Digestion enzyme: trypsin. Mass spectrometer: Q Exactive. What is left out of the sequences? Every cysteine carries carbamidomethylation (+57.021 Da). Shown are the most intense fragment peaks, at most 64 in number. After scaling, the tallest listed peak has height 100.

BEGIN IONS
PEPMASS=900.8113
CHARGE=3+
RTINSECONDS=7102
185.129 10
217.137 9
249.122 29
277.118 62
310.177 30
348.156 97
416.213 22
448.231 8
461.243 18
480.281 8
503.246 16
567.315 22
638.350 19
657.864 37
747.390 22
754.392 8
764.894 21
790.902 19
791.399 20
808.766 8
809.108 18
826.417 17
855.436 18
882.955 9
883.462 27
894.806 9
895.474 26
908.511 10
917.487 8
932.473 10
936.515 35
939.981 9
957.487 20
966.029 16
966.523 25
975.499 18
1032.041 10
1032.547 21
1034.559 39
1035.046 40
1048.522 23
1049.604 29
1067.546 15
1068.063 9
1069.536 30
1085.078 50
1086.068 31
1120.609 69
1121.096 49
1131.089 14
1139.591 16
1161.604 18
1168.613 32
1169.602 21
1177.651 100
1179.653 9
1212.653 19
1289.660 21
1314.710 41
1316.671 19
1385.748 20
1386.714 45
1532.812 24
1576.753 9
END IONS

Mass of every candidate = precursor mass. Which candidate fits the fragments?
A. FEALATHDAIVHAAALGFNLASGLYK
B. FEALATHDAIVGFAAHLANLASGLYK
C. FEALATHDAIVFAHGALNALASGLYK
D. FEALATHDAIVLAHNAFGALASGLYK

The answer is C. Number of matched b and y ions: 20 for A, 24 for B, 31 for C and 21 for D.

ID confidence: near certain, 99%
Marked peaks: {"185.129": "internal-AL", "249.122": "a(2)", "277.118": "b(2)", "310.177": "y(2)", "348.156": "b(3)", "461.243": "b(4)", "480.281": "y(4)", "567.315": "y(5)", "638.350": "y(6)", "657.864": "y(13) 2+", "790.902": "b(15) 2+", "791.399": "b(15) 2+ M+1", "826.417": "b(16) 2+", "882.955": "b(17) 2+", "894.806": "parent-H2O 3+", "908.511": "y(18) 2+", "936.515": "y(9)", "939.981": "b(18) 2+", "966.029": "y(19) 2+", "966.523": "y(19) 2+ M+1", "975.499": "b(19) 2+", "1032.041": "b(20) 2+", "1032.547": "b(20) 2+ M+1", "1034.559": "y(20) 2+", "1049.604": "y(10)", "1067.546": "b(21) 2+", "1069.536": "b(10)", "1085.078": "y(21) 2+", "1120.609": "y(22) 2+", "1131.089": "b(23)-NH3 2+", "1139.591": "b(23) 2+", "1168.613": "b(11)", "1177.651": "y(12)", "1212.653": "y(24) 2+", "1314.710": "y(13)", "1385.748": "y(14)", "1386.714": "b(13)", "1532.812": "y(15)"}